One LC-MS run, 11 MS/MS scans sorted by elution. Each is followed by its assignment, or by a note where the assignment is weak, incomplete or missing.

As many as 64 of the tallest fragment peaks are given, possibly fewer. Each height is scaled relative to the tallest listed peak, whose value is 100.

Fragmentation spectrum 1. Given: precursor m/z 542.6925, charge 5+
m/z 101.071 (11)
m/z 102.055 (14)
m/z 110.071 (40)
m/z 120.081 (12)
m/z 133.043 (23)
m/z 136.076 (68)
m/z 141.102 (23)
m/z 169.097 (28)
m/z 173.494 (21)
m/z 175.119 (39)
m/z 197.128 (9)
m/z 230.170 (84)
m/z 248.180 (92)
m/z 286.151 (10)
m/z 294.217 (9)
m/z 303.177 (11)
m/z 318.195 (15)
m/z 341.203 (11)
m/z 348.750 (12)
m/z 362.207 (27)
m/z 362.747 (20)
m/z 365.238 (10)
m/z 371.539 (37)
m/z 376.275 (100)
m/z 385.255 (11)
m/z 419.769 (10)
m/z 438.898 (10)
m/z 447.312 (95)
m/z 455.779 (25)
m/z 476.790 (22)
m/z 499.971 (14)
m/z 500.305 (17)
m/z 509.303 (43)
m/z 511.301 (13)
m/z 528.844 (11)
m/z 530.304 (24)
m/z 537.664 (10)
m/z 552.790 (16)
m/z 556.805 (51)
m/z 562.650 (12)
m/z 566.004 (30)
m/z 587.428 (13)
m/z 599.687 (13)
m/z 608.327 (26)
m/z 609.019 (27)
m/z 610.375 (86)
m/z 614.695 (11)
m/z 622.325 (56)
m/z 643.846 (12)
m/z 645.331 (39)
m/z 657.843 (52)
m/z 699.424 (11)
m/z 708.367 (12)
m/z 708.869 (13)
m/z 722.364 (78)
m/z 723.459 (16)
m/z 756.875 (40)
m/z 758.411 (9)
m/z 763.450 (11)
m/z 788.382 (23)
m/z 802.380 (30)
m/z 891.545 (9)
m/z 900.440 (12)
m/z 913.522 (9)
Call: (tmt)-K(tmt)HNNC(cam)MAEC(cam)LTPAIYAK(tmt) as its M+1 isotope
Posterior probability: 0.99
Marked peaks: imm E at 102.055; imm H at 110.071; imm C(cam) at 133.043; imm Y at 136.076; internal PA-CO at 141.102; internal PA at 169.097; tag ion at 230.170; b1(2+) at 294.217; b4(3+) at 318.195; b2(2+) at 362.747; b5(3+) at 371.539; y1 at 376.275; b3(2+) at 419.769; b7(3+) at 438.898; y2 at 447.312; b4(2+) at 476.790; b5(2+) at 556.805; b1 at 587.428; y3 at 610.375; b6(2+) at 622.325; b7(2+) at 657.843; b8(2+) at 722.364; y4 at 723.459; b9(2+) at 802.380; y6 at 891.545; b11-H2O(2+) at 900.440

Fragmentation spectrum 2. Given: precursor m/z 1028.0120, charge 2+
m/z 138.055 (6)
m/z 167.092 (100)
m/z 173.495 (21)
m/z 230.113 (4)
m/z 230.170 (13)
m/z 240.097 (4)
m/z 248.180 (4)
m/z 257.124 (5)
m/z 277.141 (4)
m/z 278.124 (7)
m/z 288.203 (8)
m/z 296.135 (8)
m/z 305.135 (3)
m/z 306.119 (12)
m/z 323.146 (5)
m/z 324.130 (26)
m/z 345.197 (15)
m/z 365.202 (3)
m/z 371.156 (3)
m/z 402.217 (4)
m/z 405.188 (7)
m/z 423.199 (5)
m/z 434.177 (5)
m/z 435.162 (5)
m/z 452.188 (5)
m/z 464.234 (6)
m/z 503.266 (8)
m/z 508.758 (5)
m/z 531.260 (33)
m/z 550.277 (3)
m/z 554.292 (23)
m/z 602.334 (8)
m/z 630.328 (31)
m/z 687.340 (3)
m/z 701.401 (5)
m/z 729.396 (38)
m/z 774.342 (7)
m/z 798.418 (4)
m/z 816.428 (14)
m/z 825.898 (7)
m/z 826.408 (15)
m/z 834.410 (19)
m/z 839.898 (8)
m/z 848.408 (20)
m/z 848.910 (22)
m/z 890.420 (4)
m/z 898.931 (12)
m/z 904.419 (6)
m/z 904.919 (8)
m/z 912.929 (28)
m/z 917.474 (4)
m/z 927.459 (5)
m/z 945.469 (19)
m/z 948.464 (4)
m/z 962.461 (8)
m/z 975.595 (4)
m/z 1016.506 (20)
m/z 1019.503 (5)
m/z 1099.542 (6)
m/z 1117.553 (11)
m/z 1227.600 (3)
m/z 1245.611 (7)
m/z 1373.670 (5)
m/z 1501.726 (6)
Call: (tmt)-DGEVVSEATQQQH(cam)EVL
Posterior probability: 0.75
Marked peaks: internal TQ at 230.113; tag ion at 230.170; internal QQ at 257.124; internal H(cam)E-CO at 296.135; internal H(cam)E-H2O at 306.119; internal QH(cam) at 323.146; internal H(cam)E at 324.130; b1 at 345.197; b2 at 402.217; internal H(cam)EV-H2O at 405.188; internal H(cam)EV at 423.199; internal QH(cam)E-H2O at 434.177; internal QH(cam)E at 452.188; a3 at 503.266; b3 at 531.260; y4 at 554.292; a4 at 602.334; b4 at 630.328; a5 at 701.401; b5 at 729.396; b6-H2O at 798.418; b6 at 816.428; b13-NH3(2+) at 839.898; b13(2+) at 848.408; b13(2+)+i at 848.910; b14-NH3(2+) at 904.419; b14-NH3(2+)+i at 904.919; b14(2+) at 912.929; a7 at 917.474; b7-H2O at 927.459; b7 at 945.469; b15(2+) at 962.461; b8 at 1016.506; precursor-NH3(2+) at 1019.503; b9-H2O at 1099.542; b9 at 1117.553; b10-H2O at 1227.600; b10 at 1245.611; b11 at 1373.670; b12 at 1501.726

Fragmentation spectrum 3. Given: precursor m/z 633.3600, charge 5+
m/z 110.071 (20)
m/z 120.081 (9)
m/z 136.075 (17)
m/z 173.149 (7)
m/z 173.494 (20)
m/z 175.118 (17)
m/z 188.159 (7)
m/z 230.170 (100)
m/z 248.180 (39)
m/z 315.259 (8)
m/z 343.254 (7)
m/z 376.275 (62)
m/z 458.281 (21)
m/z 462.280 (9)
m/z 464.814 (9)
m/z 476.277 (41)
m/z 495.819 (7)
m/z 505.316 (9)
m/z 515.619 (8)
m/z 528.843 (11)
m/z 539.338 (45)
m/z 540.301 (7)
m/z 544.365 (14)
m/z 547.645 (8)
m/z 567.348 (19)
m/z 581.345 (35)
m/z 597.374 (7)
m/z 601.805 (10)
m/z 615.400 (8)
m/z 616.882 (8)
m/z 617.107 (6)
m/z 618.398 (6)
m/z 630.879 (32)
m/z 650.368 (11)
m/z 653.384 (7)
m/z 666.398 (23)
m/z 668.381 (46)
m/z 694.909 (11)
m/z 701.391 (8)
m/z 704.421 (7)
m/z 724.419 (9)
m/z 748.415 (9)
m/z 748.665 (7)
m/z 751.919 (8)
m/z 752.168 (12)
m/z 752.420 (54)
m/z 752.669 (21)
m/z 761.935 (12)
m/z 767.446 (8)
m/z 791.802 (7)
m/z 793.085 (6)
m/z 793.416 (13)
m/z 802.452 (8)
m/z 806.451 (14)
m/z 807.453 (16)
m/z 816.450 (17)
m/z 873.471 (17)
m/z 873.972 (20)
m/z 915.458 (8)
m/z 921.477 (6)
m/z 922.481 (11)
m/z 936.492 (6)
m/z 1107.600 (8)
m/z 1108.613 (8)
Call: (tmt)-VK(tmt)LEQHVDDLEGSLEQEK(tmt)K(tmt) with a sodium ion in place of a proton (+21.982 Da); the site is not settled
Posterior probability: 0.40
Marked peaks: imm H at 110.071; tag ion at 230.170; y1 at 376.275; b4(2+) at 464.814; y4(2+) at 495.819; b5(2+) at 528.843; y10(3+) at 547.645; b6(2+) at 597.374; y6(2+) at 616.882; b8(2+) at 704.421; b9(2+) at 761.935

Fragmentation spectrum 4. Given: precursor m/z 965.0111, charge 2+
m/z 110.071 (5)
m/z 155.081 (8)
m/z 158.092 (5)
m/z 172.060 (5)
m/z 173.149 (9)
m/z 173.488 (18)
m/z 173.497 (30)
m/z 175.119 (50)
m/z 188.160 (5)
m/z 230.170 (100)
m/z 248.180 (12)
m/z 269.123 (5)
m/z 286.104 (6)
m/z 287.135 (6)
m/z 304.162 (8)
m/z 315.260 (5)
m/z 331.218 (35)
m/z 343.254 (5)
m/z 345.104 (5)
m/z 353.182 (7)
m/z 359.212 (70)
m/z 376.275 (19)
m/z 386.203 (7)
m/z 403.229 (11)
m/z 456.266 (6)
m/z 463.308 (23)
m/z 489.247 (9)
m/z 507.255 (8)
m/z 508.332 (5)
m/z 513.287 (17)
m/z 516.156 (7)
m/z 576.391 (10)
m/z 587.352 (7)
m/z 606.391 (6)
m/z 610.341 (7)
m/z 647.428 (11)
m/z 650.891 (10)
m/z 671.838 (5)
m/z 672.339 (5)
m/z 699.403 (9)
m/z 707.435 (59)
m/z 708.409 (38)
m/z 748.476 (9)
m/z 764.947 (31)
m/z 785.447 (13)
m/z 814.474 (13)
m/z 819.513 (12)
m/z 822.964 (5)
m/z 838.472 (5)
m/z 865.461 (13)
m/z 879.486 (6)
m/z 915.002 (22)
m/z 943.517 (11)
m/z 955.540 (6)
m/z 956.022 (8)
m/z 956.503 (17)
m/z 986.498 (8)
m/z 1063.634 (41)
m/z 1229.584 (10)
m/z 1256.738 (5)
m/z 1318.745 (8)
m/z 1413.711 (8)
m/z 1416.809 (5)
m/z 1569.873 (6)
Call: (tmt)-ANDDLK(succ)ENIAIVER
Posterior probability: 0.90
Marked peaks: y1-NH3 at 158.092; y1 at 175.119; tag ion at 230.170; y2-NH3 at 287.135; y2 at 304.162; y3-NH3 at 386.203; y3 at 403.229; y5 at 587.352; b9(2+) at 671.838; b9(2+)+i at 672.339; y7 at 814.474; y8 at 943.517; precursor-NH3(2+) at 956.503; b6 at 986.498; b8 at 1229.584; b10 at 1413.711

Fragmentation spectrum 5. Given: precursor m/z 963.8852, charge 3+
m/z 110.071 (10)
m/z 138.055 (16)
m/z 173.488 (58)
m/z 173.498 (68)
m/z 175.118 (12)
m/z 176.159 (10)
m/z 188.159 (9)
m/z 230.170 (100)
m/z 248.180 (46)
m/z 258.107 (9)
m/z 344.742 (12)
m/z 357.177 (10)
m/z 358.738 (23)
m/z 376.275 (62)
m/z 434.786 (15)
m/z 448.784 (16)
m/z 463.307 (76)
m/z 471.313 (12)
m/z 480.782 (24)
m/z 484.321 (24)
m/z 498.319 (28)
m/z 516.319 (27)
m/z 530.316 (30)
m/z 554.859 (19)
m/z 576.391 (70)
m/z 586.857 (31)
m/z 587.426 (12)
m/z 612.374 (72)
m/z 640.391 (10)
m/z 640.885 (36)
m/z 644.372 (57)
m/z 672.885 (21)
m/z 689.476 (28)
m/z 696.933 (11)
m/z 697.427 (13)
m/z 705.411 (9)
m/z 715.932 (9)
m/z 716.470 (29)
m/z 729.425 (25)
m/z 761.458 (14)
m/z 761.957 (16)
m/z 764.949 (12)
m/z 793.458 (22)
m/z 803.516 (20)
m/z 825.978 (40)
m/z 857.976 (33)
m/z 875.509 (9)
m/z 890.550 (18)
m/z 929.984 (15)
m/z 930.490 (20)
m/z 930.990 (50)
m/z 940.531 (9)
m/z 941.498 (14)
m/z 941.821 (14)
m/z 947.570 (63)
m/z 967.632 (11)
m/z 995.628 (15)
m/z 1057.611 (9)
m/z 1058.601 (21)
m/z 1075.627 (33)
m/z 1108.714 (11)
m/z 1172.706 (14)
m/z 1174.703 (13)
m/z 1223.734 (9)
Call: (tmt)-K(tmt)EPM(ox)VIN(deam)GIQEVQGSNILSK(tmt) as its M+1 isotope
Posterior probability: 0.90
Marked peaks: tag ion at 230.170; internal QE at 258.107; internal QEV at 357.177; b2(2+) at 358.738; y1 at 376.275; y2 at 463.307; b4(2+) at 480.782; b5(2+) at 530.316; y3 at 576.391; b6(2+) at 586.857; b1 at 587.426; b7(2+) at 644.372; b8(2+) at 672.885; y4 at 689.476; b2 at 716.470; b9(2+) at 729.425; b10(2+) at 793.458; y5 at 803.516; b11(2+) at 857.976; y6 at 890.550; y7 at 947.570; b5-CH4SO at 995.628; y8-H2O at 1057.611; y8-NH3 at 1058.601; y8 at 1075.627; b6-CH4SO at 1108.714; b6 at 1172.706; y9 at 1174.703; b7-CH4SO at 1223.734

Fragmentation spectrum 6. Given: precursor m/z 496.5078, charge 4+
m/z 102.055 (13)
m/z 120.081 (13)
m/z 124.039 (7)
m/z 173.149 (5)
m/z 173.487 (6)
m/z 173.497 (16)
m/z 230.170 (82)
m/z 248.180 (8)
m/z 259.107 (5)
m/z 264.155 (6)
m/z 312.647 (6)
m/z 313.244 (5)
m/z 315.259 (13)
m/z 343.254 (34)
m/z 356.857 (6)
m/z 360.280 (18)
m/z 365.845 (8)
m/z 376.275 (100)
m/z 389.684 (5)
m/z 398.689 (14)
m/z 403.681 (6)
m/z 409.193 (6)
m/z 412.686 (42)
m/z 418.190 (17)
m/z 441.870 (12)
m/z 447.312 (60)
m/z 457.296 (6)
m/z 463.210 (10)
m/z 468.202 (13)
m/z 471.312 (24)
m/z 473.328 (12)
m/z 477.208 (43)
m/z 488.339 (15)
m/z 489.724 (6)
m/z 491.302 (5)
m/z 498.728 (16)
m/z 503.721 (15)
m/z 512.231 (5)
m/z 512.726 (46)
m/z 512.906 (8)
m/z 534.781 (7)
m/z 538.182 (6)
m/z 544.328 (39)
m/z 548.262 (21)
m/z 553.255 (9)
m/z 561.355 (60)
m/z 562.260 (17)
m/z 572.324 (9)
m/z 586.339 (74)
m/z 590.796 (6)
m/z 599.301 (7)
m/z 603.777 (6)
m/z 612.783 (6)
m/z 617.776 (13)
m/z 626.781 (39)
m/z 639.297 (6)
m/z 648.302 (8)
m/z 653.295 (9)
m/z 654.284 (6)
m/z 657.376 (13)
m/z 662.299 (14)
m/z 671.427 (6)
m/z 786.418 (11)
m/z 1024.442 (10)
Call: no reliable match

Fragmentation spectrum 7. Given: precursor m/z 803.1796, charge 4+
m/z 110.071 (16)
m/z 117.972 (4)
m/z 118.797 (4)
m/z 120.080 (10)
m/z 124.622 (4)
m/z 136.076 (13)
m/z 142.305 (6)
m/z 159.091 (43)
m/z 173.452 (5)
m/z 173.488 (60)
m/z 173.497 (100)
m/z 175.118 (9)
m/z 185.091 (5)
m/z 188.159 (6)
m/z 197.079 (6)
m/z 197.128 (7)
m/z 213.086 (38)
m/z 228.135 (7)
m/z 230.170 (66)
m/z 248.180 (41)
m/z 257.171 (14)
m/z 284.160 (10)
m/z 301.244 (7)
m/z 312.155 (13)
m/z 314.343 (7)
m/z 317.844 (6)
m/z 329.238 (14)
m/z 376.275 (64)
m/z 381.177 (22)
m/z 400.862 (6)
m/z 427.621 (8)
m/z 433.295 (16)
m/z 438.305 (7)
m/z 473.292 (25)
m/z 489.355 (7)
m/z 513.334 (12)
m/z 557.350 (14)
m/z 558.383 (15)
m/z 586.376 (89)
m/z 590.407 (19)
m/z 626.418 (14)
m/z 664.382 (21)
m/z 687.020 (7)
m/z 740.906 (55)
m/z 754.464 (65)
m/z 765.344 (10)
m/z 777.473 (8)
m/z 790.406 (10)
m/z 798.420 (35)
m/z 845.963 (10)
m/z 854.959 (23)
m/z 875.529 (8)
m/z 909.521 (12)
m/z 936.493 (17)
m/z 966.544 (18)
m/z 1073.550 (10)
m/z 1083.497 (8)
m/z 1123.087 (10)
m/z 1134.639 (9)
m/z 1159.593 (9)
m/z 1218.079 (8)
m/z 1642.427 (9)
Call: (tmt)-VSGLPAPDVSWYLN(deam)GRPVQSDDLHK(tmt)
Posterior probability: 0.98
Marked peaks: imm H at 110.071; imm Y at 136.076; imm W at 159.091; internal PD-CO at 185.091; internal PV at 197.128; internal PD at 213.086; internal VQ at 228.135; tag ion at 230.170; y2(2+) at 257.171; a1 at 301.244; internal PDV at 312.155; b1 at 329.238; y1 at 376.275; internal PAPD at 381.177; b3 at 473.292; y2 at 513.334; a4 at 558.383; b4 at 586.376; y3 at 626.418; y11(2+) at 740.906; b6 at 754.464; y12(2+) at 798.420; y13-H2O(2+) at 845.963; y13(2+) at 854.959; y14(2+) at 936.493; b8 at 966.544; b10-H2O at 1134.639

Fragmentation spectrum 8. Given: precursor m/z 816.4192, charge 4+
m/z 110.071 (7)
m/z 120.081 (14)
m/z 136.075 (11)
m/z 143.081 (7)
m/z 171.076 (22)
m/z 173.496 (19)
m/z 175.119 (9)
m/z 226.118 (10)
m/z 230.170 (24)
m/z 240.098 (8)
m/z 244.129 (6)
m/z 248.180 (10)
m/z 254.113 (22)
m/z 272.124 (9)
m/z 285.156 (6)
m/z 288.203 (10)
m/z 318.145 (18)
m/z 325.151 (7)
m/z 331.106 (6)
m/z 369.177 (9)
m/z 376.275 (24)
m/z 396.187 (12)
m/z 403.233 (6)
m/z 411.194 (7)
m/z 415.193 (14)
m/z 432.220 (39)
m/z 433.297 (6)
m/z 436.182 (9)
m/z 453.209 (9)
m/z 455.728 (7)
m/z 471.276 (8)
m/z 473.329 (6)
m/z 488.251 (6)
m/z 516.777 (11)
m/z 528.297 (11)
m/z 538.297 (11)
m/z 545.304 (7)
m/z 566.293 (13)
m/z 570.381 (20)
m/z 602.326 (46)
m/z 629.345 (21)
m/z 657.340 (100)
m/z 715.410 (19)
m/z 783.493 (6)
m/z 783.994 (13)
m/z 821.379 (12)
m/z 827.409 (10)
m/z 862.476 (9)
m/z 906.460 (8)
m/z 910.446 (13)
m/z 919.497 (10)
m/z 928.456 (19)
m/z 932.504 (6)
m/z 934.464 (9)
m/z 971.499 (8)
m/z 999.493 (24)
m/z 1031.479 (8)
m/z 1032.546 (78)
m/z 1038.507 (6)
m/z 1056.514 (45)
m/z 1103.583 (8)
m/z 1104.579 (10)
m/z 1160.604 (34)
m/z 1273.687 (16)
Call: (tmt)-GPSGEP(ox)GTAGPP(ox)GTP(ox)GPQGILGAP(ox)GFLGLP(ox)GSR
Posterior probability: 0.55
Marked peaks: imm F at 120.081; internal P(ox)G-CO at 143.081; internal P(ox)G at 171.076; y1 at 175.119; internal PQ at 226.118; tag ion at 230.170; internal P(ox)GT-H2O at 254.113; internal P(ox)GT at 272.124; internal P(ox)GF at 318.145; internal GPP(ox)G at 325.151; internal PP(ox)GT at 369.177; internal P(ox)GPQ at 396.187; y4-NH3 at 415.193; y4 at 432.220; internal P(ox)GPQG at 453.209; b3 at 471.276; internal P(ox)GFLG at 488.251; y10(2+) at 516.777; b4 at 528.297; y5 at 545.304; internal P(ox)GPQGI at 566.293; y6 at 602.326; a5 at 629.345; b5 at 657.340; y7 at 715.410; b7 at 827.409; y8 at 862.476; b8-H2O at 910.446; y9 at 919.497; b8 at 928.456; a9 at 971.499; b9 at 999.493; y10 at 1032.546; b10-H2O at 1038.507; b10 at 1056.514; y11 at 1103.583; y11+i at 1104.579; y12 at 1160.604; y13 at 1273.687

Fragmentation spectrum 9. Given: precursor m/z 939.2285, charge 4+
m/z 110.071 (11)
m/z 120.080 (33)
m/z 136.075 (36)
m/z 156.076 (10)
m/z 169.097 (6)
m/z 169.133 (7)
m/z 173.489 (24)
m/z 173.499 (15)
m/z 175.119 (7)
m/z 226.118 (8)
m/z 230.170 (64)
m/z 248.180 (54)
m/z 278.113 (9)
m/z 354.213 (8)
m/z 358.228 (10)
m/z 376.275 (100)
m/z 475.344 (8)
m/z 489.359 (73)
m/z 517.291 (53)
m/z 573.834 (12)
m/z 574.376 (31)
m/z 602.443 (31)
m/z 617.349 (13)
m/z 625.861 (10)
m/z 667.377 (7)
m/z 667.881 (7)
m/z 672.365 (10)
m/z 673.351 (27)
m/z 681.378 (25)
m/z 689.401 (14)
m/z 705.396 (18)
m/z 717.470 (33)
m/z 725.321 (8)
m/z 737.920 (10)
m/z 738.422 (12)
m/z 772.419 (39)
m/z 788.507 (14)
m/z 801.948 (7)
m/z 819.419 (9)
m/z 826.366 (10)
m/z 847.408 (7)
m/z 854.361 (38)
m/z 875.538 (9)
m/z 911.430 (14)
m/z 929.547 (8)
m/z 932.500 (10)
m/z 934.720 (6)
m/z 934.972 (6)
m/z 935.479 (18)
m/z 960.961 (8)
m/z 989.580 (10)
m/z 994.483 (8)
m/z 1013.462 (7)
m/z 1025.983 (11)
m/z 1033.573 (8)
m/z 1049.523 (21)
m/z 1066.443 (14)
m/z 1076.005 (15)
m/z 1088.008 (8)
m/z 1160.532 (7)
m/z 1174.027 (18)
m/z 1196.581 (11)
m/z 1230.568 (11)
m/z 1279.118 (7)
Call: (tmt)-K(tmt)MEADLSQLQTEVEEAVQEC(cam)RN(deam)AEEK(tmt) as its M+1 isotope
Posterior probability: 0.80
Alternatives: (tmt)-K(tmt)MEADLSQLQTEVEEAVQ(deam)EC(cam)RNAEEK(tmt) as its M+1 isotope (0.05)
Marked peaks, assuming the first: tag ion at 230.170; y1 at 376.275; b5(2+) at 517.291; b6(2+) at 573.834; b7(2+) at 617.349; b8(2+) at 681.378; y4 at 705.396; b9(2+) at 737.920; b9(2+)+i at 738.422; b10(2+) at 801.948; y13(2+) at 911.430; precursor-NH3(4+) at 934.720; precursor-NH3(4+)+i at 934.972; y14(2+) at 960.961; b5 at 1033.573; y16(2+) at 1076.005; y18(2+) at 1196.581

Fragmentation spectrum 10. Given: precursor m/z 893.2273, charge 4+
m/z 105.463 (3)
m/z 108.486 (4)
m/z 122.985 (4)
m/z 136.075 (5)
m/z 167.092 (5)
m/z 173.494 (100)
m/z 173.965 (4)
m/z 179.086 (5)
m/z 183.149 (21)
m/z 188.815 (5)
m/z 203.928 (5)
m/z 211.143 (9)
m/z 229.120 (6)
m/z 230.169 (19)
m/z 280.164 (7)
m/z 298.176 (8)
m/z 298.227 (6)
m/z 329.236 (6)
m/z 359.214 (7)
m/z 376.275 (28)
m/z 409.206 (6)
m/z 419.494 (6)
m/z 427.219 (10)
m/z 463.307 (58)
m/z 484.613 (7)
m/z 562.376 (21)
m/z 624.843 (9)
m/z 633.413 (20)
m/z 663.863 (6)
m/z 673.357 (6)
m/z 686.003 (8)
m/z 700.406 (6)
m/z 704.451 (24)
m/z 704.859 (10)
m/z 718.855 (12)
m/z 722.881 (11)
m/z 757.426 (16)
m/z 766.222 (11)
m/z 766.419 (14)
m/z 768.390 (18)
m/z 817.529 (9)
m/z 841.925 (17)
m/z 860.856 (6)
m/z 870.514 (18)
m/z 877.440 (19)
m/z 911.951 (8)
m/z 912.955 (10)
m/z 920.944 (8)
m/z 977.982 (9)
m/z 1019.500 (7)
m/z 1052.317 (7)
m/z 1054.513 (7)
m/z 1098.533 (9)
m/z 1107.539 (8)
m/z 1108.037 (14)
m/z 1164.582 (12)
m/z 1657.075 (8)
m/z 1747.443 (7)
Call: (tmt)-EVEAVIPDH(cam)C(cam)VFASNTSALPISEIAAVSK(tmt)
Posterior probability: 0.75
Marked peaks: internal IP-CO at 183.149; internal IP at 211.143; internal VE at 229.120; tag ion at 230.169; internal PIS-H2O at 280.164; internal PIS at 298.176; b1 at 359.214; y1 at 376.275; internal PISE at 427.219; y2 at 463.307; y3 at 562.376; y4 at 633.413; y5 at 704.451; b10(2+) at 718.855; b5 at 757.426; b11(2+) at 768.390; y6 at 817.529; b12(2+) at 841.925; b6 at 870.514; b13(2+) at 877.440; b14-H2O(2+) at 911.951; b15(2+) at 977.982; b16-H2O(2+) at 1019.500; b18-H2O(2+) at 1098.533; b18(2+) at 1107.539; b18(2+)+i at 1108.037

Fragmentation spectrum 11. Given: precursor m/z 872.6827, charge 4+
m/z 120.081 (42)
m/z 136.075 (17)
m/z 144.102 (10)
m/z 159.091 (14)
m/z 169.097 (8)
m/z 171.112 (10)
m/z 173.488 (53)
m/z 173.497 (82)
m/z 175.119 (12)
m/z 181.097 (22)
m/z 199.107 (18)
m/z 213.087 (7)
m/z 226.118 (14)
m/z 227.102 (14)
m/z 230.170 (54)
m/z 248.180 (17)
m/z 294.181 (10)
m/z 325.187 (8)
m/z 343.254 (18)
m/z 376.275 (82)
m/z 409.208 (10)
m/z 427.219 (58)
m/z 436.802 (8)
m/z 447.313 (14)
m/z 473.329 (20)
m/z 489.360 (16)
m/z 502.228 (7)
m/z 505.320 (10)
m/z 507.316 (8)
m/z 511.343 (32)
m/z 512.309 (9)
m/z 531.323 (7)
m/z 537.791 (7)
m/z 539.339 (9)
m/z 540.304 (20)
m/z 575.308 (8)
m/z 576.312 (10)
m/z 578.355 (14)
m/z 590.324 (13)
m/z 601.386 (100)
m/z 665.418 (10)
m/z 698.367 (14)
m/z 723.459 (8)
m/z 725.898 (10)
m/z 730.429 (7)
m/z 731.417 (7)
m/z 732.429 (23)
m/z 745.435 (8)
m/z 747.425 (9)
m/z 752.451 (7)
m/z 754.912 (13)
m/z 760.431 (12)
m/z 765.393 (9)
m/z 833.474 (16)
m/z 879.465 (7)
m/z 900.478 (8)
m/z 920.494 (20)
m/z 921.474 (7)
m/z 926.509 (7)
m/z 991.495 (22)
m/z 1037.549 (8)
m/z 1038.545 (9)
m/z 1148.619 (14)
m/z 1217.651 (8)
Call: (tmt)-LPAPGSN(deam)GNLEDMDPEFQQLLAC(cam)GLGTSVAR
Posterior probability: 0.70
Alternatives: (tmt)-LPAPGSNGN(deam)LEDMDPEFQQLLAC(cam)GLGTSVAR (0.15)
Marked peaks, assuming the first: imm F at 120.081; y1 at 175.119; tag ion at 230.170; b1 at 343.254; b3 at 511.343; y6 at 590.324; b5 at 665.418; b6 at 752.451; y8 at 760.431; y10 at 991.495; b9 at 1038.545

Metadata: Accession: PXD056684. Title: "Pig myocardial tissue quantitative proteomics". Organism(s): Sus scrofa domesticus. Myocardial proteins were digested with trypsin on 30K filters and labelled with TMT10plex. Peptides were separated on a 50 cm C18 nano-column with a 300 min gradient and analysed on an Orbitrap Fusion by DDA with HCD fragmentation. Conditions of this sample: strain: Large White; material: myocardial tissue. enzyme=trypsin. The peptide ions were fragmented by HCD; the mass spectrometer was Orbitrap Fusion.